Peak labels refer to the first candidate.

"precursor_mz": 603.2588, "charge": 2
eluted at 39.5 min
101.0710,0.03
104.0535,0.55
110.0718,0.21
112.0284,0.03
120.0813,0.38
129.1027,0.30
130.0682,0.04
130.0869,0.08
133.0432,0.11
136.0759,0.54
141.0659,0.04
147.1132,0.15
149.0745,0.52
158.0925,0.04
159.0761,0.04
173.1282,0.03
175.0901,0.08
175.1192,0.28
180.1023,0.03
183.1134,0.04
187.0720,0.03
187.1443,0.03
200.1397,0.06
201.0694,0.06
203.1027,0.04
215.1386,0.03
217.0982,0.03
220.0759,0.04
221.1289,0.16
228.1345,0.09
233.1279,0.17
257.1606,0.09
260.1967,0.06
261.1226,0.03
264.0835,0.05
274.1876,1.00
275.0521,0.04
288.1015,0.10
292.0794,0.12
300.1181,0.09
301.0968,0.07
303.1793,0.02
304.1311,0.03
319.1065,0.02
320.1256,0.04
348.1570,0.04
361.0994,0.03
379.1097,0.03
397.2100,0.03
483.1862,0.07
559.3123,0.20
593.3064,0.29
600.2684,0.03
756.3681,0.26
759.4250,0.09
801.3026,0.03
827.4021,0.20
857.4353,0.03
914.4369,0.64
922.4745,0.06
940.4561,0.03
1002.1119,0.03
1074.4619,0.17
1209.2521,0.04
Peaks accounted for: [(175.1192, "y1"), (274.1876, "y2"), (593.3064, "y5"), (756.3681, "y6"), (827.4021, "y7"), (914.4369, "y8"), (1074.4619, "y9"), (292.0794, "b2"), (379.1097, "b3"), (158.0925, "y1-NH3"), (257.1606, "y2-NH3"), (361.0994, "b3-H2O"), (264.0835, "a2"), (141.0659, "internal SA-H2O"), (159.0761, "internal SA"), (301.0968, "internal C[Carbamidomethyl]SA-H2O"), (319.1065, "internal C[Carbamidomethyl]SA"), (320.1256, "internal GFD"), (483.1862, "internal YGFD"), (104.0535, "imm(M)"), (120.0813, "imm(F)"), (133.0432, "imm(C(cam))"), (136.0759, "imm(Y)")]
Interpretation: MC[Carbamidomethyl]SAYGFDVR
Assignment confidence: 0.99
Calculated mass: 1204.5005 Da | Precursor mass error: +2.1 ppm | Matched intensity: 61% | Cleavages seen: 7 of 9 | Protein match: Formate acetyltransferase (TPE_1458, S5ZZY6) | Position in protein: 239-248 | Measured neutral mass: 1204.503 Da

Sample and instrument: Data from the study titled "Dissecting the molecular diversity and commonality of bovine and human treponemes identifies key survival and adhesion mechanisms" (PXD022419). The sample: organism: Treponema pedis; material: cell pellet. Proteins were digested with trypsin. Instrument used: Q Exactive.